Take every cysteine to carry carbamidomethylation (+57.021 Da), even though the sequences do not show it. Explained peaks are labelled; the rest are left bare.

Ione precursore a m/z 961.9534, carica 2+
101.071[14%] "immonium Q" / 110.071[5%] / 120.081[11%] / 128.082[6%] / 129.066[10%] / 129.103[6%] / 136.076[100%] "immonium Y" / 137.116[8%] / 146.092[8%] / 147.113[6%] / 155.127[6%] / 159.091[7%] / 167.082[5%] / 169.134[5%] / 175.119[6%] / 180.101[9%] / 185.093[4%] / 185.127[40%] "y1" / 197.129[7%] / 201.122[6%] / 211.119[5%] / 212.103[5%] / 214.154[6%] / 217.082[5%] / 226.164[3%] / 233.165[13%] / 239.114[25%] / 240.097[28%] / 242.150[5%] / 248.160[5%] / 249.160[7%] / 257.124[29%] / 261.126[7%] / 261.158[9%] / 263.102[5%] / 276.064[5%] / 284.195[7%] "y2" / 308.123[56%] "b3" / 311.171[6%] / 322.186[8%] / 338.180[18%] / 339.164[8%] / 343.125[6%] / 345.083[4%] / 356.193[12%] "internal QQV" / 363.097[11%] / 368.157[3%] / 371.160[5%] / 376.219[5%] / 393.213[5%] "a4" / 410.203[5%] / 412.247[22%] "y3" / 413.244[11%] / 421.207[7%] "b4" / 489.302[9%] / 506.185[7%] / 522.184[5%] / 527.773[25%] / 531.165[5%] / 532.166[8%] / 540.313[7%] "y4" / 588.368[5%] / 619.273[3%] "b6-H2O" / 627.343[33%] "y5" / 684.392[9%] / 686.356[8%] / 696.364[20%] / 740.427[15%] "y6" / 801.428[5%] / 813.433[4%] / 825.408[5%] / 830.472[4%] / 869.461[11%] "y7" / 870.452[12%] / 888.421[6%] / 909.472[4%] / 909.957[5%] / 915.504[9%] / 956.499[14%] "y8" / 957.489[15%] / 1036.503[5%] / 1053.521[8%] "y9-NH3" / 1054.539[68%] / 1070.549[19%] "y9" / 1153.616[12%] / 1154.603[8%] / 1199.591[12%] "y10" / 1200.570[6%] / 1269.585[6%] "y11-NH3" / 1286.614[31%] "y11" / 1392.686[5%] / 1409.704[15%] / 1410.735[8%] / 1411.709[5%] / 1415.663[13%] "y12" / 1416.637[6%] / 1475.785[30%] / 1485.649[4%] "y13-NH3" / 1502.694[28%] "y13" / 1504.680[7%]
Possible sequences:
- SGYISESENSEISQQVR(+10.01) | almost certain, 99%
Elemental formula: C72[13C]6H125N19[15N]4O33 | Theoretical neutral mass: 1921.8893 Da | Precursor mass error: +1.5 ppm | Matched intensity: 40% | Organism: Homo sapiens | Measured neutral mass: 1921.892 Da | Stretches of unproven order: S1-Y3

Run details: Sample origin: Homo sapiens. The peptides result from digestion with trypsin. Setup: Q Exactive, HCD.